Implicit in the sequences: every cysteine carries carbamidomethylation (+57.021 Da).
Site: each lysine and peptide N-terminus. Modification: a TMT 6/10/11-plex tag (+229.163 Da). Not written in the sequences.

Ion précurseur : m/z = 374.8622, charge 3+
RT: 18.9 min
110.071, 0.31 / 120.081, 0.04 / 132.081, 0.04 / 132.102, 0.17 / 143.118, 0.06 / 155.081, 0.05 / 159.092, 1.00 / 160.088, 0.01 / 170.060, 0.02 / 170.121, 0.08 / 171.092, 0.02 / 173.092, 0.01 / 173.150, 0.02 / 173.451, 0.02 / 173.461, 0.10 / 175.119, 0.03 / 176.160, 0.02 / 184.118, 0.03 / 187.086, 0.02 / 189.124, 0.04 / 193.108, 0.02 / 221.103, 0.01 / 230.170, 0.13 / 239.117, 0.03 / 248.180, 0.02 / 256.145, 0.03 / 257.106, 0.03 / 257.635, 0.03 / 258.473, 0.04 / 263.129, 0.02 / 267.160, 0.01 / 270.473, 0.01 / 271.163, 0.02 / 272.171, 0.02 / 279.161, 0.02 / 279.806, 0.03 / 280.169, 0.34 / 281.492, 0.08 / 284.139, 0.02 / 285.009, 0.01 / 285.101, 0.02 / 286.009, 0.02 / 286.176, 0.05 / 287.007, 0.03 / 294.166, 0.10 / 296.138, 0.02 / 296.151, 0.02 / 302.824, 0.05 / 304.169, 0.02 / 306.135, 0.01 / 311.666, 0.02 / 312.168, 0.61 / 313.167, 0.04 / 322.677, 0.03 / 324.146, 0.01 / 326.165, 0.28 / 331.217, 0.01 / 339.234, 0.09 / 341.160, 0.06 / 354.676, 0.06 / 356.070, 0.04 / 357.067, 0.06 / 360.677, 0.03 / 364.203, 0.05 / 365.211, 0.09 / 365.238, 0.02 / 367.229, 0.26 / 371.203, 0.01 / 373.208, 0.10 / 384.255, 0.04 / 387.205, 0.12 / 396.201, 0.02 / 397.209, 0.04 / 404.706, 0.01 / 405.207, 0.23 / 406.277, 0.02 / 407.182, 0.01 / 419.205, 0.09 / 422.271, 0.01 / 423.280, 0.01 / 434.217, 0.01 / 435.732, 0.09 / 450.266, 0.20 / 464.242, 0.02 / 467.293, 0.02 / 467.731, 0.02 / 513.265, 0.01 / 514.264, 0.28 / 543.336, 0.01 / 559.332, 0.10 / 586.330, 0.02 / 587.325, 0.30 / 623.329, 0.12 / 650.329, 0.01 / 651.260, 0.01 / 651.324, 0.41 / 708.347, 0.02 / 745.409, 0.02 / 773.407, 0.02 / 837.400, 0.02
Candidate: HM[Oxidation]HWPGI (98%)
Molecular formula: C49[13C]4H76N13[15N]O11S | Monoisotopic mass: 1121.5643 Da | Mass error: +0.4 ppm | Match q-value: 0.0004 | Protein's organism: Homo sapiens | Stretches of unproven order: none
Peak labels:
132.102 y1+ +I
189.124 y2+ +G
286.176 y3+ +P
367.229 b1+ +H
184.118 b1++
514.264 b2+ +M[Oxidation]
257.635 b2++
651.324 b3+ +H
326.165 b3++
837.400 b4+ +W
419.205 b4++
467.731 b5++ +P
450.266 b2-CH4SO+
587.325 b3-CH4SO+
773.407 b4-CH4SO+
339.234 a1+
623.329 a3+
155.081 int(PG)
256.145 int(WP-CO)
257.106 int(M[Oxidation]H-CO)
284.139 int(WP)
285.101 int(M[Oxidation]H)
296.151 int(HW-CO)
324.146 int(HW)
341.160 int(WPG)
110.071 immonium H
159.092 immonium W
230.170 cleaved tag

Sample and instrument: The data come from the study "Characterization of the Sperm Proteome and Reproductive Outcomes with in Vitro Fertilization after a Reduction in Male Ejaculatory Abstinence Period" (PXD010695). Biological source: Homo sapiens. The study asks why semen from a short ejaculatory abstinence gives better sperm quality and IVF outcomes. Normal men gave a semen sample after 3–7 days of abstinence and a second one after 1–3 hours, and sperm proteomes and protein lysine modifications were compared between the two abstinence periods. Proteins were digested with trypsin. How were the spectra acquired? On Orbitrap Fusion, using HCD.